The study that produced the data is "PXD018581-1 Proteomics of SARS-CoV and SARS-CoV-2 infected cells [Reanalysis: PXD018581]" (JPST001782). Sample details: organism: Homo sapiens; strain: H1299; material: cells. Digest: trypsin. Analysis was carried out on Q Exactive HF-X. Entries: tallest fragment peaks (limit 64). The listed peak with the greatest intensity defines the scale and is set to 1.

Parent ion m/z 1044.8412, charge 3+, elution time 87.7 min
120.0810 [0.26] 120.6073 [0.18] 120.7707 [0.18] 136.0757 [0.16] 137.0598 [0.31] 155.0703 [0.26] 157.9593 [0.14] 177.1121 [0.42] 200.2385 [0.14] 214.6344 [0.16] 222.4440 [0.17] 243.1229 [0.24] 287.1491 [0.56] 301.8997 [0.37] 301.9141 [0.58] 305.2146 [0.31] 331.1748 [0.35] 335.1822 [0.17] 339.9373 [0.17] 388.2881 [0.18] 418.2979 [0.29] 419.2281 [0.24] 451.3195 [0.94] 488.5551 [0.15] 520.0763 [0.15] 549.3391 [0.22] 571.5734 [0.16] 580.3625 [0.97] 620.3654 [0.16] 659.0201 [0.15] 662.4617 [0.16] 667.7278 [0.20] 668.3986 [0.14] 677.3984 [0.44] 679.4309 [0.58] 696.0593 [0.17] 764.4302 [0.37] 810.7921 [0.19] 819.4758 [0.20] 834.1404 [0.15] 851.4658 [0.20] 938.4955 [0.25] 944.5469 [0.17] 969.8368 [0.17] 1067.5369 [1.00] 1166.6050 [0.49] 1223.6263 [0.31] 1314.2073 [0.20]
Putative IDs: {"[+304.2071]-IMQSSSEVGYDAMAGDFVNM[+15.9949]VEK[+304.2071]": 0.50, "[+304.2071]-IMQSSSEVGYDAM[+15.9949]AGDFVNMVEK[+304.2071]": 0.45}
Peak annotations for the leading candidate:
m/z 1067.5369: b7
m/z 580.3625: y2
m/z 451.3195: y1
m/z 679.4309: y3
m/z 1166.6050: b8
m/z 677.3984: b3
m/z 764.4302: b4
m/z 1223.6263: b9
m/z 305.2146: intact tag
m/z 418.2979: b1
m/z 120.0810: imm. F
m/z 938.4955: b6
m/z 549.3391: b2
m/z 851.4658: b5
m/z 136.0757: imm. Y